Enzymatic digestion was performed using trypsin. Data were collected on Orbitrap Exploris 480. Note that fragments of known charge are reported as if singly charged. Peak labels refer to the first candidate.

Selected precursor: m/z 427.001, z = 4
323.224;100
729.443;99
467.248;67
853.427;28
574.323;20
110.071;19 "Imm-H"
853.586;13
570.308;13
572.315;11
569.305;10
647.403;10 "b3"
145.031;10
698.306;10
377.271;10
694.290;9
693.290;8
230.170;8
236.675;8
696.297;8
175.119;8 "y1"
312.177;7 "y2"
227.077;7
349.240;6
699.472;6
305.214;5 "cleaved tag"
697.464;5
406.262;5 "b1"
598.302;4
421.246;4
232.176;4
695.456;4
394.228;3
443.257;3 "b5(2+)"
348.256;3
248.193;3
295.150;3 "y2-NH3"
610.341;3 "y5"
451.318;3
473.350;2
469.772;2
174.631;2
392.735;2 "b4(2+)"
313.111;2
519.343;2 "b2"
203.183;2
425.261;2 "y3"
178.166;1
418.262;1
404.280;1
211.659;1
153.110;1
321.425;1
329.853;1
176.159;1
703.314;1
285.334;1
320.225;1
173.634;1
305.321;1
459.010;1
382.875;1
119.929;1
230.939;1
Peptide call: (tmtpro)-TLQHTPLNAIHR
Match probability: 0.90
Modifications: a TMTpro tag on the N-terminus | Chemical formula: C69[13C]7H126N22[15N]2O20 | Calculated monoisotopic mass: 1703.9756 Da | Intensity explained: 12% | Bonds covered: 9 of 11 | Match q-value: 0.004 | Stretches of unproven order: P6-L7, N8-A9